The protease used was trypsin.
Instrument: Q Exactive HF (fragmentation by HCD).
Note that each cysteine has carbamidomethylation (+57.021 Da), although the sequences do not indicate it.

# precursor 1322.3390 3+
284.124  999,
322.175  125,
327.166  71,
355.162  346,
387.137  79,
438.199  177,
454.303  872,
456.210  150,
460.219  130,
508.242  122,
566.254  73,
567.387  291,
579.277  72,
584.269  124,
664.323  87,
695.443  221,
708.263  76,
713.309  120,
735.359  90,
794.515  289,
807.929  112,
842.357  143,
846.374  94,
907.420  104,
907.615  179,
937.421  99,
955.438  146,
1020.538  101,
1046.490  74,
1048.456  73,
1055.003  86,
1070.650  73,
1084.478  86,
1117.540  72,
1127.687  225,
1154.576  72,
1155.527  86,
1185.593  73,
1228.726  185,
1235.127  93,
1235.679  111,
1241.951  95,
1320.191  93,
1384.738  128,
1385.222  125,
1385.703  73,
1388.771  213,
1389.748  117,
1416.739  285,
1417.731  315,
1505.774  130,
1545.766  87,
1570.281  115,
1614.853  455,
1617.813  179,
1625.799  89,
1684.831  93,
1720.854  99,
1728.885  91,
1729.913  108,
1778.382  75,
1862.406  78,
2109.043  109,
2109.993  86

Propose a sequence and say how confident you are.
ELPADATQEEIEAVVRELNENPECTGYIVQLPLPK (firm, 99%)

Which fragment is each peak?
454.30 [y4], 567.39 [y5], 695.44 [y6], 794.52 [y7], 907.62 [y8], 1070.65 [y9], 1127.69 [y10], 1228.73 [y11], 1388.77 [y12], 1614.85 [y14], 807.93 [y14²⁺], 1728.89 [y15], 1185.59 [y20²⁺], 1235.13 [y21²⁺], 1320.19 [y23²⁺], 1384.74 [y24²⁺], 1505.77 [y26²⁺], 1570.28 [y27²⁺], 1684.83 [y29²⁺], 955.44 [b9], 1084.48 [b10], 1625.80 [y28-NH3²⁺], 322.18 [b3-H2O], 508.24 [b5-H2O], 579.28 [b6-H2O], 937.42 [b9-H2O], 284.12 [int. PAD], 355.16 [int. PADA], 456.21 [int. PADAT], 584.27 [int. PADATQ], 708.26 [int. PECTGY]

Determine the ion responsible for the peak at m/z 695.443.
The signal at m/z 695.443 corresponds to y6, namely the last 6 residues (QLPLPK), charge 1+.

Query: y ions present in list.
y4, y5, y6, y7, y8, y9, y10, y11, y12, y14, y15, y20, y21, y23, y24, y26, y27 and y29.

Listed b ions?
b9 and b10.

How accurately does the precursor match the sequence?
Calculation gives m/z 1322.3331, hence an error of +4.4 ppm.